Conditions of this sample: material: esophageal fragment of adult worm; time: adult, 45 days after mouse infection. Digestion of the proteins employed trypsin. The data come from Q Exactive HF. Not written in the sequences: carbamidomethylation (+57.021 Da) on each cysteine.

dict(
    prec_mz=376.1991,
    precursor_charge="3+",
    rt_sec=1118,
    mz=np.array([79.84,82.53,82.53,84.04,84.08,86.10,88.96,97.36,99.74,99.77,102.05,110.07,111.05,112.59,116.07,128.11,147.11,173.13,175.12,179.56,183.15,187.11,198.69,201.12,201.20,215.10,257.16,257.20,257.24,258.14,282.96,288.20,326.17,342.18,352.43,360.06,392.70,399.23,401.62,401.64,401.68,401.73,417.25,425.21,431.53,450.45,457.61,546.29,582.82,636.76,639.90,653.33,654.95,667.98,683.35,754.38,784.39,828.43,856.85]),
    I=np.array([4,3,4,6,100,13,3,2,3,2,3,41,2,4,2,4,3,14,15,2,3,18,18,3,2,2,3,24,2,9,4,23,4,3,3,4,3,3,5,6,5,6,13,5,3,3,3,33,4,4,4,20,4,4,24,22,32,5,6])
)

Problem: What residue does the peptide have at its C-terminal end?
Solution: The residue is arginine (R).

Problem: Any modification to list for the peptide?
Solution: Nope.

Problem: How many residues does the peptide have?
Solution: Its length is 9 residues.

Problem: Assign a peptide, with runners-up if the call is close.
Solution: KDVTHEELR [confident]

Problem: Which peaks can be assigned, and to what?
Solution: imm(E-H2O) at 84.04; imm(K-NH3) at 84.08; imm(L/I) at 86.10; imm(E) at 102.05; imm(H) at 110.07; y1 at 175.12; y2 at 288.20; b3-NH3 at 326.17; y5^2 at 342.18; y6^2 at 392.70; y3-H2O at 399.23; y3 at 417.25; y4 at 546.29; y5 at 683.35; y6 at 784.39

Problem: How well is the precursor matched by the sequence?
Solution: The theoretical m/z is 376.1999, which gives an error of -2.1 ppm.

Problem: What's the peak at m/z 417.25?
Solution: The signal at m/z 417.25 corresponds to y3, namely the last 3 residues (ELR), charge 1+.

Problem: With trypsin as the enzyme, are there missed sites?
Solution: The peptide has 1, after K1.